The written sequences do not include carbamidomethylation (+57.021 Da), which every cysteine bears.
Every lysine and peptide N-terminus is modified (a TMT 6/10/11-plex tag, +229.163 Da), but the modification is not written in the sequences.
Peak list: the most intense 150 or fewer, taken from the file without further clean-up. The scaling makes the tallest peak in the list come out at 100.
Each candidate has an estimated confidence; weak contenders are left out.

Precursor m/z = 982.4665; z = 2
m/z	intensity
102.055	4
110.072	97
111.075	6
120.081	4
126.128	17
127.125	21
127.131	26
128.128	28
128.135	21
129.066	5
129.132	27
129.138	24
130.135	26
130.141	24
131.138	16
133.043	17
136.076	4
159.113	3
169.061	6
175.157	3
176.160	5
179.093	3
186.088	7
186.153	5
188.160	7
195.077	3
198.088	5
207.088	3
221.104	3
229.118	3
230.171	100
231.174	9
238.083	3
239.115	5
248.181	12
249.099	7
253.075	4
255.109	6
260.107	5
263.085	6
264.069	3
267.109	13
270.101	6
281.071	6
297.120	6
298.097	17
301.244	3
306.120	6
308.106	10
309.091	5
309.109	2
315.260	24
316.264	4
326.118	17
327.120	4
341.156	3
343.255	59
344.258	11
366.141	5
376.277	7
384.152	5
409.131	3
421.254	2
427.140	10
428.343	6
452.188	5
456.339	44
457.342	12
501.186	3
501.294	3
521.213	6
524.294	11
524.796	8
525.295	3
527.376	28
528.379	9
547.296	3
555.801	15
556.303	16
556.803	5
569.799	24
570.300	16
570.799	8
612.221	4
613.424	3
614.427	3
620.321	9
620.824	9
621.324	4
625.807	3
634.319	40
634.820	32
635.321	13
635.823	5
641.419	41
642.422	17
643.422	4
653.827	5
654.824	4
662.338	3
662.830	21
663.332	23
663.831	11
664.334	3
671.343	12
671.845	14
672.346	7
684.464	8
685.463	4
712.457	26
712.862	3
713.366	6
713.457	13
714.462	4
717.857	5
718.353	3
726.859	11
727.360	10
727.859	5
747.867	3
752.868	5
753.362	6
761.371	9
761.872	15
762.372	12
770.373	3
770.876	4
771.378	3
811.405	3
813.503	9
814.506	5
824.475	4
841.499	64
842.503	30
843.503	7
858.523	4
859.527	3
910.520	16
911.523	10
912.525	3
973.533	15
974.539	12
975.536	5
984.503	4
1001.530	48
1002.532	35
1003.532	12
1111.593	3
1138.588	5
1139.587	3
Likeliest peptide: LLANAECHEGQSVCF
Conf.: almost certain
Mods: only the fixed ones; Chemical formula: C80[13C]4H131N22[15N]O27S2; Error: +2.7 ppm; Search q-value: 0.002; Protein match: Titin (Ttn, A2ASS6); Organism: Mus musculus; Observed mass: 1962.918 Da; Cleavage: one end was not made by the enzyme; Order taken from the database: C14-F15
Labelled peaks: 102.055 is imm. E, 110.072 is imm. H, 111.075 is imm. H+i, 120.081 is imm. F, 126.128 is tag reporter, 127.125 is tag reporter, 127.131 is tag reporter, 128.128 is tag reporter, 128.135 is tag reporter, 129.132 is tag reporter, 129.138 is tag reporter, 130.135 is tag reporter, 130.141 is tag reporter, 131.138 is tag reporter, 133.043 is imm. C(cam), 186.088 is int AN, 230.171 is cleaved tag, 231.174 is cleaved tag+i, 239.115 is int HE-CO, 249.099 is int HE-H2O, 260.107 is int VC, 267.109 is int HE, 270.101 is int CH-CO, 298.097 is int CH, 308.106 is y2-H2O, 309.109 is y2-H2O+i, 315.260 is a1, 316.264 is a1+i, 326.118 is y2, 327.120 is y2+i, 343.255 is b1, 344.258 is b1+i, 409.131 is int ECH-H2O, 427.140 is int ECH, 428.343 is a2, 452.188 is int HEGQ, 456.339 is b2, 457.342 is b2+i, 527.376 is b3, 528.379 is b3+i, 569.799 is b8^2, 570.300 is b8^2+i, 570.799 is b8^2+2i, 613.424 is a4, 625.807 is b9-NH3^2, 634.319 is b9^2, 634.820 is b9^2+i, 635.321 is b9^2+2i, 635.823 is b9^2+3i, 641.419 is b4, 642.422 is b4+i, 643.422 is b4+2i, 653.827 is b10-H2O^2, 662.830 is b10^2, 663.332 is b10^2+i, 663.831 is b10^2+2i, 664.334 is b10^2+3i, 684.464 is a5, 685.463 is a5+i, 712.457 is b5, 713.457 is b5+i, 714.462 is b5+2i, 717.857 is b11-H2O^2, 718.353 is b11-H2O^2+i, 726.859 is b11^2, 727.360 is b11^2+i, 727.859 is b11^2+2i, 761.371 is b12-H2O^2, 761.872 is b12-H2O^2+i, 762.372 is b12-H2O^2+2i, 770.373 is b12^2, 770.876 is b12^2+i, 771.378 is b12^2+2i, 811.405 is b13-NH3^2, 813.503 is a6, 814.506 is a6+i, 824.475 is b6-NH3, 841.499 is b6, 842.503 is b6+i, 843.503 is b6+2i, 973.533 is a7, 974.539 is a7+i, 975.536 is a7+2i, 984.503 is b7-NH3, 1001.530 is b7, 1002.532 is b7+i, 1003.532 is b7+2i, 1138.588 is b8, 1139.587 is b8+i

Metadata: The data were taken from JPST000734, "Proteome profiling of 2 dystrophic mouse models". Origin (species): Mus musculus. Sample details: strain: C57BL/6 background; material: tibialis anterior muscle; health: mixed: healthy and Duchenne muscular dystrophy models; time: 16 weeks of age; multiplexed genotypes: wild type, mdx, mdx52 (3 mice each); fraction: IEF fraction 44. The protease here was trypsin. MS2 spectra: HCD, acquired on Q Exactive.